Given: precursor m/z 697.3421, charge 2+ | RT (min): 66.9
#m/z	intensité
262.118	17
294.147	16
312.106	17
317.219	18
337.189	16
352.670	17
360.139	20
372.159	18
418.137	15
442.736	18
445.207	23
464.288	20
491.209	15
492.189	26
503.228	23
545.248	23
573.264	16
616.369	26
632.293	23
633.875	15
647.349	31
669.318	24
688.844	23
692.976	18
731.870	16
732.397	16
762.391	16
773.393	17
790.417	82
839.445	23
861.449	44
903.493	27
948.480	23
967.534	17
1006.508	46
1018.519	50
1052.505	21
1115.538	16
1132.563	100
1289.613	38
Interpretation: NFNDLC[Propionamide]ENLLK
Assignment confidence: very high
Theoretical neutral mass: 1392.6708 Da
Precursor error: -0.8 ppm
Intensity explained: 34%
Bond coverage: 5 of 10
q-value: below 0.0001
Organism: Homo sapiens
Measured neutral mass: 1392.670 Da
Order not fixed by the main ion series: N1-F2, E7-K11
What each peak is: 262.118 (b2), 418.137 (int(C[Propionamide]EN)), 616.369 (y5), 773.393 (y6-NH3), 790.417 (y6), 903.493 (y7), 1018.519 (y8), 1115.538 (y9-NH3), 1132.563 (y9)

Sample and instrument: Sample source (organism): Homo sapiens. Recorded for this sample: material: cerebral cortex; clinical group: chronic traumatic encephalopathy; extract: sarkosyl-insoluble fraction. Proteins were cut into peptides with trypsin. Acquisition was done on timsTOF Pro.